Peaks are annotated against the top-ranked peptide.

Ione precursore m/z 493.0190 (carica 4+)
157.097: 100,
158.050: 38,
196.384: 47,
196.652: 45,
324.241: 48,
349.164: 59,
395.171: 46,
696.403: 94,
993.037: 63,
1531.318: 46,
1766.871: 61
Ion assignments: 696.40 is y6 | 157.10 is b2 +GV
Shortlist: {"GVTDIFGHFSLVPHTLTK": "about even"}

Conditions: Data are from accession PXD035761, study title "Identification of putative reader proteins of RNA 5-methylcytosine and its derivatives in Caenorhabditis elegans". The sample under study is from Caenorhabditis elegans. Proteins were proteolysed with trypsin. The mass spectrometer was Q Exactive. Note that fragments of known charge are reported as if singly charged.